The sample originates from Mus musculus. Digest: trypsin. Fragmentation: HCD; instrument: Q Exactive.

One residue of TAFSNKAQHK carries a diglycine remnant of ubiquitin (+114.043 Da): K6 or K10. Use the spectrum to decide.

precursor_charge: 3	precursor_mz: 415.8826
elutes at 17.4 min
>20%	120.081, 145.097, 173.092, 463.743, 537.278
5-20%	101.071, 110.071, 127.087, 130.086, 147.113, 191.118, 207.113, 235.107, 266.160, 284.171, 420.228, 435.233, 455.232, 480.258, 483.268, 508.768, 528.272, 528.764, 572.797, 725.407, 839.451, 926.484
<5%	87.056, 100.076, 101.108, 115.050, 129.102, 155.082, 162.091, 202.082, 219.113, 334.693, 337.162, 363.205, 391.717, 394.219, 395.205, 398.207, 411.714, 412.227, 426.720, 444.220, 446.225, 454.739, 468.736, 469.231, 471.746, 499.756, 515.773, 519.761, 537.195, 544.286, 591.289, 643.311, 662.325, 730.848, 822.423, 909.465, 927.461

Checked against y1+ at 147.113, y2+ at 284.171 and y4+ at 483.268: K6 fits, no fit for K10. The site of modification is K6; the peptide is TAFSNK[+114.0429]AQHK.

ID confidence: 0.99
Assignments: {"147.113": "y1+", "284.171": "y2+", "412.227": "y3+", "483.268": "y4+", "725.407": "y5+", "363.205": "y5++", "839.451": "y6+", "420.228": "y6++", "926.484": "y7+", "463.743": "y7++", "537.278": "y8++", "572.797": "y9++", "173.092": "b2+", "129.102": "y1-H2O+", "130.086": "y1-NH3+", "266.160": "y2-H2O+", "394.219": "y3-H2O+", "395.205": "y3-NH3+", "822.423": "y6-NH3+", "411.714": "y6-NH3++", "454.739": "y7-H2O++", "455.232": "y7-NH3++", "528.272": "y8-H2O++", "528.764": "y8-NH3++", "155.082": "b2-H2O+", "145.097": "a2+", "191.118": "internal-AF-CO", "202.082": "internal-SN", "207.113": "internal-FS-CO", "219.113": "internal-AF", "235.107": "internal-FS", "337.162": "internal-AQH", "444.220": "internal-SNK[+114.0429]", "591.289": "internal-FSNK[+114.0429]", "87.056": "imm N", "101.071": "imm Q", "101.108": "imm K", "110.071": "imm H", "120.081": "imm F"}